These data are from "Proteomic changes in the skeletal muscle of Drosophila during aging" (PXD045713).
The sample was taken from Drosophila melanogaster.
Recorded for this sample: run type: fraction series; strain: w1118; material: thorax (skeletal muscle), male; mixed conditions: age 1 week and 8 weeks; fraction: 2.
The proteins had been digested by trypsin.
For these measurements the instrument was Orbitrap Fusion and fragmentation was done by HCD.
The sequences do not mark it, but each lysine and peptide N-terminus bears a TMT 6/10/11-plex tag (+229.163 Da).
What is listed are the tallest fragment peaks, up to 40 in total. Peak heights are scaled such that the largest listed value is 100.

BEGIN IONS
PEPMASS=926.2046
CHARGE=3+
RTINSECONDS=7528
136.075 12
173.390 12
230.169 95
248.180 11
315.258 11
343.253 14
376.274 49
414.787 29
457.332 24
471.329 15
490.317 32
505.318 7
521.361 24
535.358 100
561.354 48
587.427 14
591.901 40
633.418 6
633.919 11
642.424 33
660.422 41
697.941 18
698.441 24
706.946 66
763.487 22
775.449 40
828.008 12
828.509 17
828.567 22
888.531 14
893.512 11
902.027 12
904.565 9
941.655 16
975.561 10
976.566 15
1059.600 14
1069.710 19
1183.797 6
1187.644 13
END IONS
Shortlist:
1) KLQIQITELEM[Oxidation]SLDVANK 0.99
Molecular formula: C114[13C]12H217N26[15N]3O37S; Monoisotopic mass: 2775.6025 Da; Precursor mass error: -3.8 ppm; Matched intensity: 80%; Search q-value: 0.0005; Neutral mass: 2775.592 Da; Order not fixed by the main ion series: L2-Q3
Assigned peaks:
m/z 535.358: b5++
m/z 230.169: tag ion
m/z 706.946: b8++
m/z 376.274: y1
m/z 561.354: y3
m/z 660.422: y4
m/z 591.901: b6++
m/z 775.449: y5
m/z 642.424: b7++
m/z 490.317: y2
m/z 414.787: b3++
m/z 698.441: b8-H2O++ 13C
m/z 828.567: b3
m/z 763.487: b9++
m/z 1069.710: b5
m/z 697.941: b8-H2O++
m/z 828.509: b10++ 13C
m/z 941.655: b4
m/z 471.329: b4++
m/z 587.427: b1
m/z 888.531: y6
m/z 1187.644: y9-CH4SO
m/z 828.008: b10++
m/z 975.561: y7
m/z 633.418: b7-H2O++